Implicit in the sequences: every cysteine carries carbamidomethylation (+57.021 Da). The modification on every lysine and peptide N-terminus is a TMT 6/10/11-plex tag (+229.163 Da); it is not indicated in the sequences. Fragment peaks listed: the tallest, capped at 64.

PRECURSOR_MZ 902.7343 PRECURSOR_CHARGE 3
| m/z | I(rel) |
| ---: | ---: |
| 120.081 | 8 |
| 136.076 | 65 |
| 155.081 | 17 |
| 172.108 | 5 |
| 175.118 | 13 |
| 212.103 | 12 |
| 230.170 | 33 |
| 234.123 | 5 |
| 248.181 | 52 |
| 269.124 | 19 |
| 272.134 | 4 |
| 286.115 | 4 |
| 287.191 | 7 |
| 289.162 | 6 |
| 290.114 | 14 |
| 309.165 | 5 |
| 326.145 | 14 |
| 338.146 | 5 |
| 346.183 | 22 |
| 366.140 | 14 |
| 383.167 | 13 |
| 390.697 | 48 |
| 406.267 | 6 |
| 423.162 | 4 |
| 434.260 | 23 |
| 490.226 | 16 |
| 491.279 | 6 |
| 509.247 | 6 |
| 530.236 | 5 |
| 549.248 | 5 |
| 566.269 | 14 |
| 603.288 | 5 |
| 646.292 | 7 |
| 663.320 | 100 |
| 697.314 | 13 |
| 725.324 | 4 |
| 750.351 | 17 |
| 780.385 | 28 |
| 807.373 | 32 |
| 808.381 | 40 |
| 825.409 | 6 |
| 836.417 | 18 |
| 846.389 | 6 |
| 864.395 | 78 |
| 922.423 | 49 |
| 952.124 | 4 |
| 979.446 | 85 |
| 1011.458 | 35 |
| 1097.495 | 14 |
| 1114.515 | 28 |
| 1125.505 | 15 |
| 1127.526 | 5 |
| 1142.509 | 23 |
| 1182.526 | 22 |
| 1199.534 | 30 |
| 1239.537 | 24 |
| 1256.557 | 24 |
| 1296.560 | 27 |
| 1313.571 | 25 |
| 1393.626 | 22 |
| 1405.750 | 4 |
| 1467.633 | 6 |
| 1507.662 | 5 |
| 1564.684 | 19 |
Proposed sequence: GFGD[-18.0106]GYNGYGGGPGGGNFGGSPGYGGGR
Conf.: 0.85
Mods: dehydration on D4 | Molecular formula: C116[13C]4H161N34[15N]O38 | Precursor mass error: -1.3 ppm | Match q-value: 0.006 | Source protein: Heterogeneous nuclear ribonucleoproteins A2/B1 (HNRNPA2B1, P22626) | Residues: 239-266 | Species: Homo sapiens | Order not fixed by the main ion series: D4-Y6
Assigned peaks:
120.081 imm(F)
136.076 imm(Y)
155.081 internal-GP
175.118 y1
212.103 internal-GGP
230.170 intact tag
269.124 internal-GGGP
272.134 y3-NH3
286.115 internal-GGGN
287.191 b1
289.162 y3
346.183 y4
383.167 internal-PGGGN
406.267 a2
434.260 b2
491.279 b3
509.247 y5
530.236 internal-PGGGNF
566.269 y6
646.292 y7-NH3
663.320 y7
697.314 y16++
750.351 y8
780.385 a6
807.373 y9
808.381 b6
846.389 y10-H2O
864.395 y10
922.423 b7
979.446 b8
1011.458 y11
1114.515 a9
1125.505 y12
1142.509 b9
1182.526 y13
1199.534 b10
1239.537 y14
1256.557 b11
1296.560 y15
1313.571 b12
1393.626 y16
1467.633 b14
1507.662 y18
1564.684 y19

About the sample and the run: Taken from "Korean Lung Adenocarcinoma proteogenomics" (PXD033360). Origin (species): Homo sapiens. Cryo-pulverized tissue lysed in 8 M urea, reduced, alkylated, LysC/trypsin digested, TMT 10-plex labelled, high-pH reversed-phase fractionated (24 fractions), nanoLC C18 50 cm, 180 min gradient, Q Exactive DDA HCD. Conditions of this sample: material: lung tissue; clinical group: never-smoker lung adenocarcinoma without EGFR or ALK alteration; extract: tryptic peptides, high-pH reversed-phase fraction, global proteome; fraction: 12. Protein digestion was performed with trypsin. Instrument: Q Exactive; fragmentation: HCD.